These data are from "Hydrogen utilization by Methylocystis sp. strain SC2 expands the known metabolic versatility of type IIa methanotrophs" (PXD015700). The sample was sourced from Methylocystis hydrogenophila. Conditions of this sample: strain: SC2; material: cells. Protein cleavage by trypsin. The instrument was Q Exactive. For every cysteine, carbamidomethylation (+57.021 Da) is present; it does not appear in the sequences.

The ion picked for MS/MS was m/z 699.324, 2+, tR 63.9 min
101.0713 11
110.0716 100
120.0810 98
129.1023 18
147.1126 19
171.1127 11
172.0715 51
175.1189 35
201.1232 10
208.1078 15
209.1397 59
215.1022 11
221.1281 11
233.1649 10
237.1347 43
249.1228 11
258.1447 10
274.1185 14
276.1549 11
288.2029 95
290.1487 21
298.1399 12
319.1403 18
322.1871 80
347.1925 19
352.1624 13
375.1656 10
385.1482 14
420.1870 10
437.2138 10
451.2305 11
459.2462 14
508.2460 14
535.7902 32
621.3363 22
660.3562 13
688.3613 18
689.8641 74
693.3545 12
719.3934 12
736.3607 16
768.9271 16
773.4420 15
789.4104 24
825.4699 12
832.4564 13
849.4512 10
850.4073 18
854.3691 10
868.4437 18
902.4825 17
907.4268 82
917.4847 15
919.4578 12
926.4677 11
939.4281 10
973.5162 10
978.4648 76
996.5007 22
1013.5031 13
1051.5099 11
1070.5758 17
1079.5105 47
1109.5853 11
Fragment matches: imm(F) (120.0810), b2 (172.0715), y1 (175.1189), b3 (319.1403), y2 (322.1871), b4 (420.1870), y3 (437.2138), y4 (508.2460), y5 (621.3363), y6 (736.3607), y7 (850.4073), y8 (907.4268), y9 (978.4648), y10 (1079.5105)
Proposed sequence: GNFTAGNDLADFR 99%